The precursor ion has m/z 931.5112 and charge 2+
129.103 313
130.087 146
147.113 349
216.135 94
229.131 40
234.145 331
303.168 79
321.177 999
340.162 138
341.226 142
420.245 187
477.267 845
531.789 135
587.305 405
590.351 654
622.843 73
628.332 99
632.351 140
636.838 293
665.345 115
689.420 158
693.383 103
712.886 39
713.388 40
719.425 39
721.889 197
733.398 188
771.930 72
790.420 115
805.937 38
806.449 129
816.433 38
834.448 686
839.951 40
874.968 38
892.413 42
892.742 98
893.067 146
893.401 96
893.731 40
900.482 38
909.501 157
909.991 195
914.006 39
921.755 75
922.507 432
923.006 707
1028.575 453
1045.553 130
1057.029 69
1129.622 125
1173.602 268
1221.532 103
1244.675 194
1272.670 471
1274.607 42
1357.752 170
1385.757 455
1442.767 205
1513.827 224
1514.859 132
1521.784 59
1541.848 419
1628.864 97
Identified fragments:
  147.113 y1
  234.145 y2
  321.177 y3
  420.245 y4
  477.267 y5
  590.351 y6
  689.420 y7
  1028.575 y10
  1129.622 y11
  1521.784 y15
  874.968 y17^2
  341.226 b3
  632.351 b6
  733.398 b7
  834.448 b8
  1045.553 b10
  1173.602 b11
  587.305 b11^2
  1272.670 b12
  636.838 b12^2
  1385.757 b13
  693.383 b13^2
  1442.767 b14
  721.889 b14^2
  1541.848 b15
  1628.864 b16
  129.103 y1-H2O
  130.087 y1-NH3
  216.135 y2-H2O
  303.168 y3-H2O
  816.433 b8-H2O
  712.886 b14-H2O^2
  805.937 b16-H2O^2
  806.449 a8
  1244.675 a12
  1357.752 a13
  922.507 precursor-H2O^2
  340.162 PNQ internal
  713.388 b14-H2O^2 iso1
  923.006 precursor-H2O^2 iso1
ID: IARSGFTTPNQVLGVSSK
Chance of being right: 0.99
Competing matches: none in contention
Modified residues: none
Source protein: Microsomal triglyceride transfer protein large subunit (MTTP, P55157)
Protein positions: 196-213
Neutral mass: 1861.008 Da

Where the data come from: The sample was taken from Homo sapiens. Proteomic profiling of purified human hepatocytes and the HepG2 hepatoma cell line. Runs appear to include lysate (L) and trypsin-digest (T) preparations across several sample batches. Conditions of this sample: method: Q Exactive, LC-MS/MS. The protein sample was treated with trypsin for digestion. Note that fragmentation was by HCD.